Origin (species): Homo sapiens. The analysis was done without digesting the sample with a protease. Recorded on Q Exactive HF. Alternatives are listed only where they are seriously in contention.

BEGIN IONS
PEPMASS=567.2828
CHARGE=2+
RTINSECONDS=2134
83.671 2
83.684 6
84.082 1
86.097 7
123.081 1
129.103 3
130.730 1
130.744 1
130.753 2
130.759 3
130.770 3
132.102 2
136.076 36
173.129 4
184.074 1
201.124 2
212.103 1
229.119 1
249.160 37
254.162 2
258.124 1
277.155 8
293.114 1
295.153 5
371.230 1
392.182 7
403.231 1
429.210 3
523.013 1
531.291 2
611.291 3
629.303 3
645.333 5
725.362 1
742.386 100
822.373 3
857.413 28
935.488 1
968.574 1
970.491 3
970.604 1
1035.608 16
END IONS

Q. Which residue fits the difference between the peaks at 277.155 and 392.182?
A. The residue mass of aspartate (D) is 115.027, which matches the gap of 115.027.

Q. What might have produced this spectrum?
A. YLDPNQRDL - 0.99

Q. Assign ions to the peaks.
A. Imm-L/I at 86.097, y1 at 132.102, Imm-Y at 136.076, internal PN at 212.103, y2-H2O at 229.119, a2 at 249.160, b2 at 277.155, b3 at 392.182, y3 at 403.231, y7^2 at 429.210, y4 at 531.291, internal PNQRD at 611.291, y5 at 645.333, y6-NH3 at 725.362, y6 at 742.386, y7 at 857.413, y8 at 970.491

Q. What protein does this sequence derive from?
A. Zinc finger protein 573 (ZNF573, Q86YE8), residues 44 to 52.

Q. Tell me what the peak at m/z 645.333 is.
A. The m/z 645.333 peak is y5, meaning the last 5 residues (NQRDL), charge 1+.

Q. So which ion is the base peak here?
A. At m/z 742.386: y6, corresponding to the last 6 residues (PNQRDL), charge 1+.